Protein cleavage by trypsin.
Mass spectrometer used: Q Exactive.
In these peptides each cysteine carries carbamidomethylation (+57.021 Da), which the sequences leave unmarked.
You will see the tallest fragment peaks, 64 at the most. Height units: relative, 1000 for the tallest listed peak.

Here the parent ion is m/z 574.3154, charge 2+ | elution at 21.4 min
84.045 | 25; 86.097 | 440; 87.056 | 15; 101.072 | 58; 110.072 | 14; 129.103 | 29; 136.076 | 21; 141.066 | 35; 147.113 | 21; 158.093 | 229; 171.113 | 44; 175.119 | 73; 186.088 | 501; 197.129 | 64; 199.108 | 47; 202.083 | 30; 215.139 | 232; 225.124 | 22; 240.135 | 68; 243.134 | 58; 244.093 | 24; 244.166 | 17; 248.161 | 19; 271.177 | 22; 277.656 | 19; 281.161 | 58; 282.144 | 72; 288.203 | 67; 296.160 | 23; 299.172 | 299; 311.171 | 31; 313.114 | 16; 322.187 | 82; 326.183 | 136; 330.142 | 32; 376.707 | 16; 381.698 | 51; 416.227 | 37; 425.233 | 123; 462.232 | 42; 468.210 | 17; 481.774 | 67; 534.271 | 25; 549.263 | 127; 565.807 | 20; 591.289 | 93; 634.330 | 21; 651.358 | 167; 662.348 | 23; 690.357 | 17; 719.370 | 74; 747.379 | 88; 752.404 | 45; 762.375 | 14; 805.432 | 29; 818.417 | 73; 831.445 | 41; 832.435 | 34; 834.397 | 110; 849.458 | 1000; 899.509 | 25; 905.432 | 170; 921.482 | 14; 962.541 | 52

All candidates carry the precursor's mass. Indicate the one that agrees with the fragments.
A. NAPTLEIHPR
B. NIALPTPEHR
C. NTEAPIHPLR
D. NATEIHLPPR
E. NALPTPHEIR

E (NALPTPHEIR). The b and y ion matches total 6 for A, 4 for B, 2 for C, 4 for D and 12 for E.

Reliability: very strong, 99%
Matched peaks:
175.119 y1
288.203 y2
651.358 y5
326.183 y5++
752.404 y6
376.707 y6++
849.458 y7
425.233 y7++
962.541 y8
481.774 y8++
186.088 b2
299.172 b3
634.330 y5-NH3
831.445 y7-H2O
832.435 y7-NH3
416.227 y7-H2O++
281.161 b3-H2O
282.144 b3-NH3
87.056 a1
158.093 a2
271.177 a3
565.807 prec-NH3++
171.113 int PT-CO
199.108 int PT
296.160 int PTP
84.045 imm E-H2O
86.097 imm L/I
110.072 imm H
Further peaks fit a co-eluting peptide: EIADGLSSAER, 2+, precursor 574.28. Ions: b2 243.134, y4 462.232, y5 549.263, y6 662.348, y7 719.370, y8 834.397, y9 905.432